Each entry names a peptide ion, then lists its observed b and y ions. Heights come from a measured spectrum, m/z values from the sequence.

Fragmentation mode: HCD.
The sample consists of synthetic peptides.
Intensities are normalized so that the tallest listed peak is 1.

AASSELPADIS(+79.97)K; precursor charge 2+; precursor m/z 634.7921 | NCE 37
143.08 [1.000] "b2", 147.11 [0.540] "y1", 230.11 [0.460] "b3", 314.11 [0.190] "y2",
446.19 [0.140] "b5", 710.31 [0.640] "y6", 823.40 [0.160] "y7"

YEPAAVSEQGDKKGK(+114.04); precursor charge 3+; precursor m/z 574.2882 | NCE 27
293.11 [0.160] "b2", 437.74 [0.010] "y7^2", 545.78 [0.040] "y9^2", 574.37 [0.010] "y4",
595.31 [0.050] "y10^2", 630.83 [0.140] "y11^2", 666.35 [0.110] "y12^2", 714.88 [1.000] "y13^2",
746.42 [0.010] "y6", 779.40 [0.020] "y14^2", 1090.55 [0.020] "y9"

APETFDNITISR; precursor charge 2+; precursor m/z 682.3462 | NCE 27
169.10 [0.270] "b2", 175.12 [0.060] "y1", 262.15 [0.150] "y2", 298.14 [0.210] "b3",
375.24 [0.090] "y3", 399.19 [0.120] "b4", 476.28 [0.290] "y4", 546.26 [0.050] "b5",
589.37 [0.090] "y5", 598.30 [0.020] "y10^2", 646.83 [1.000] "y11^2", 661.28 [0.060] "b6",
703.41 [0.200] "y6", 775.33 [0.020] "b7", 818.44 [0.350] "y7", 888.41 [0.040] "b8",
965.51 [0.380] "y8", 1066.55 [0.460] "y9", 1195.60 [0.300] "y10", 1292.65 [0.020] "y11"

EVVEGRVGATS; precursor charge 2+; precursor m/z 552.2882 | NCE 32
106.05 [0.080] "y1", 207.10 [0.130] "y2", 229.12 [0.440] "b2", 328.19 [0.030] "b3",
438.23 [0.020] "y9^2", 590.33 [0.030] "y6", 647.35 [0.640] "y7", 670.35 [0.030] "b6",
776.39 [0.900] "y8", 875.46 [1.000] "y9", 897.48 [0.070] "b9", 974.53 [0.020] "y10"

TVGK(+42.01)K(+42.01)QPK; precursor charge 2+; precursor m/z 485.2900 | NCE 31
147.11 [0.020] "y1", 201.12 [0.230] "b2", 244.17 [0.140] "y2", 258.14 [0.010] "b3",
356.72 [0.030] "y5^2", 372.22 [0.050] "y3", 385.23 [0.120] "y6^2", 428.25 [0.010] "b4",
434.77 [0.080] "y7^2", 542.33 [0.180] "y4", 712.44 [0.050] "y5", 769.46 [1.000] "y6",
868.53 [0.020] "y7"

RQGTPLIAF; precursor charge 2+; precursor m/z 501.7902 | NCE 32
166.09 [0.470] "y1", 237.12 [0.310] "y2", 270.65 [0.060] "b5^2", 327.19 [0.030] "b6^2",
383.73 [0.030] "b7^2", 443.24 [0.120] "b4", 653.37 [1.000] "b6", 766.46 [0.520] "b7",
837.49 [0.180] "b8"

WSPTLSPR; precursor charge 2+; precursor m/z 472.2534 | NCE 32
175.12 [0.060] "y1", 272.17 [0.080] "y2", 274.12 [0.120] "b2", 335.70 [0.720] "y6^2",
359.20 [0.200] "y3", 379.21 [0.010] "y7^2", 472.29 [0.340] "y4", 573.34 [0.410] "y5",
670.39 [1.000] "y6", 757.42 [0.210] "y7"

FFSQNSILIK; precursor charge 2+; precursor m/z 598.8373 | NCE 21
147.11 [0.288] "y1", 260.20 [0.137] "y2", 295.14 [0.918] "b2", 373.28 [0.137] "y3",
382.18 [0.110] "b3", 451.77 [0.219] "y8^2", 486.36 [0.027] "y4", 510.23 [0.027] "b4",
525.30 [0.205] "y9^2", 573.40 [0.068] "y5", 624.28 [0.027] "b5", 687.44 [0.123] "y6",
815.50 [0.096] "y7", 824.39 [0.014] "b7", 902.53 [1.000] "y8", 937.48 [0.027] "b8",
1049.60 [0.055] "y9", 1050.56 [0.068] "b9"